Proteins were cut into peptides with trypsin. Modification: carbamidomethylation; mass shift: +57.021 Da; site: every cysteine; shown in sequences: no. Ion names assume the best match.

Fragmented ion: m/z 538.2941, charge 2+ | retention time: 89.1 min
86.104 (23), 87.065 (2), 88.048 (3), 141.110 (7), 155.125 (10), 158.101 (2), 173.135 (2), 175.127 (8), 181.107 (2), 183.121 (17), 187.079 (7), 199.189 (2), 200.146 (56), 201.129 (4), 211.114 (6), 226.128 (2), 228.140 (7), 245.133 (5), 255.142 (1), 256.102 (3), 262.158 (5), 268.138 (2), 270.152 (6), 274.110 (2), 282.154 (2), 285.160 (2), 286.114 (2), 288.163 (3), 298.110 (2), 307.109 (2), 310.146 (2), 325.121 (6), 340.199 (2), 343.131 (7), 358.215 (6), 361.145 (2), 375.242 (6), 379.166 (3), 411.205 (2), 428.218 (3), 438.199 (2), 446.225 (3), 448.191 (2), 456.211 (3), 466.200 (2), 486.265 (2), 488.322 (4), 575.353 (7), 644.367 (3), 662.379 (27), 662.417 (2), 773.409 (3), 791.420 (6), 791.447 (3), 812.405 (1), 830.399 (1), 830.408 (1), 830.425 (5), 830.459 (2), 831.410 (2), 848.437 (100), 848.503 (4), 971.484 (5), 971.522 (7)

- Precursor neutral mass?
  M = (m/z − 1.00728) × 2 = 1074.574 Da.

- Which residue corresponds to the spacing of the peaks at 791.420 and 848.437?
  Observed 57.017, residue mass 57.021, matched to glycine (G).

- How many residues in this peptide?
  10 residues long.

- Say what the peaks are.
  m/z 285.160: b(3)
m/z 358.215: y(3)-NH3
m/z 375.242: y(3)
m/z 488.322: y(4)
m/z 575.353: y(5)
m/z 644.367: y(6)-H2O
m/z 662.379: y(6)
m/z 773.409: y(7)-H2O
m/z 791.420: y(7)
m/z 830.425: y(8)-H2O
m/z 831.410: y(8)-NH3
m/z 848.437: y(8)

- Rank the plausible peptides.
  {"NIGESSILSR": "high"}

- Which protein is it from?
  Peptide transporter CstA (cstA, P56190, Helicobacter pylori), residues 429 to 438.

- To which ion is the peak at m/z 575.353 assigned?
  The ion at m/z 575.353 is y(5), corresponding to the last 5 residues (SILSR), charge 1+.

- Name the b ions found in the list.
  b3.